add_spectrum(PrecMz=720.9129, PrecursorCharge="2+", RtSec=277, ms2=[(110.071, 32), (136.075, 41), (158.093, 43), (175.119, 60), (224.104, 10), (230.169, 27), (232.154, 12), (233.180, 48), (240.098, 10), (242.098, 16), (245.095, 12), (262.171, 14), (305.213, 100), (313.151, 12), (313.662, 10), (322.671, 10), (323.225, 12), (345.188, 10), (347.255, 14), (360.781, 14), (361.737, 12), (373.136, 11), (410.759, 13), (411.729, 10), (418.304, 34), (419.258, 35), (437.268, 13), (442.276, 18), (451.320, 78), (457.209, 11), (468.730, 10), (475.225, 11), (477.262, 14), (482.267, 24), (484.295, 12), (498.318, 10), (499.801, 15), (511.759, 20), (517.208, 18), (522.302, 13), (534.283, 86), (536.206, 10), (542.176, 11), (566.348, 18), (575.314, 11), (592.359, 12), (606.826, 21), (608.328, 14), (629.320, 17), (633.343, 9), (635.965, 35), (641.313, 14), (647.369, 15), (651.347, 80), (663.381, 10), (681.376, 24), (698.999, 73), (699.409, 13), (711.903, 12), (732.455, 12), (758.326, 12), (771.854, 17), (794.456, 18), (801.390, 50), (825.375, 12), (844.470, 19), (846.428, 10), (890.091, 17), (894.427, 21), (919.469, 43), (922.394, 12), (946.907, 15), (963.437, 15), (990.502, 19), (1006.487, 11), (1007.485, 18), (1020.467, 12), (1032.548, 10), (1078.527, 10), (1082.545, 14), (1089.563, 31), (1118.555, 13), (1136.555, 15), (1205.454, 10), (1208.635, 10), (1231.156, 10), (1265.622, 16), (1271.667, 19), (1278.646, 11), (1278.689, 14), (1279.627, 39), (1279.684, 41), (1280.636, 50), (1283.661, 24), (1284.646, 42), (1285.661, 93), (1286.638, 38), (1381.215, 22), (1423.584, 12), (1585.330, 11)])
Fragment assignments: 451.320 = y1 +K[TMTpro]; 566.348 = y2 +D; 681.376 = y3 +D; 794.456 = y4 +I; 419.258 = b1 +[TMTpro]-N; 534.283 = b2 +D; 647.369 = b3 +L; 990.502 = b6 +IDD; 711.903 = p-H2O²⁺; 305.213 = cleaved tag
Best match: [TMTpro]-NDLIDDK[TMTpro], high, 90%
PTMs: a TMTpro tag on the N-terminus and a TMTpro tag on K7
Calculated mass: 1439.8117 Da
Error: -0.3 ppm
Intensity explained: 18%
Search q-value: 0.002
Order not fixed by the main ion series: none

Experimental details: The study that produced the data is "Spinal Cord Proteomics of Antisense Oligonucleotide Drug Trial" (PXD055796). The sample was prepared from Homo sapiens. Conditions of this sample: run type: fraction series; material: spinal cord tissue; extract: high-pH reversed-phase peptide fraction; fraction: 54. Enzyme used for proteolysis: trypsin. Tandem mass spectra were obtained on Orbitrap Astral by means of HCD fragmentation.